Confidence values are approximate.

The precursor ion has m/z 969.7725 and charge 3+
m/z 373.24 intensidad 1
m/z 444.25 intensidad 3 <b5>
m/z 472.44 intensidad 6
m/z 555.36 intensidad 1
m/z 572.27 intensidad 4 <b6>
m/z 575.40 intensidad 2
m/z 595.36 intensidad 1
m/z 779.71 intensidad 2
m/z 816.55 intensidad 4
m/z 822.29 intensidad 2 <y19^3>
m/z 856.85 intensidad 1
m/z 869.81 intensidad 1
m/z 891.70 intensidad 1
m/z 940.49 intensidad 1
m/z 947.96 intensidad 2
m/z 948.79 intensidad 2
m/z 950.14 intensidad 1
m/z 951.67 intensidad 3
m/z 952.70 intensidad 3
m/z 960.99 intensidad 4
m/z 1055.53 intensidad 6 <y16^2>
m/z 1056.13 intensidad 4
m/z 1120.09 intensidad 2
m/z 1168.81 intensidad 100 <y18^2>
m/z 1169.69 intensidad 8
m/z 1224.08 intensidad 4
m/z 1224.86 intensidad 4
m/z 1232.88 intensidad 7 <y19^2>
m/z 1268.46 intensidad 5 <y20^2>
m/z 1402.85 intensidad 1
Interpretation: DADAAQPEPNWQEQAEQYRNDYLR
Confidence: 0.90
Alternatives: none close
Chemical formula: C124H179N37O45; Precursor error: +3.5 ppm; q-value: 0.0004; Source protein: Protein GrpE (grpE, A0A1E7YX74); Residues: 23-46; Species: Acidithiobacillus caldus

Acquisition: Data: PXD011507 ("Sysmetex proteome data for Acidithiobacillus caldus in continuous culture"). Biological source: Acidithiobacillus caldus. Experimental condition: strain: DSM 8584; genome: GCF_000175575.2; setting: axenic continuous culture, 38 °C; medium: Mackintosh basal salt medium with 5 mM potassium tetrathionate, pH 2.0. Protease: trypsin. Instrument = LTQ Orbitrap Elite; fragmentation = CID. The fragment scans are low resolution (about ±0.5 m/z).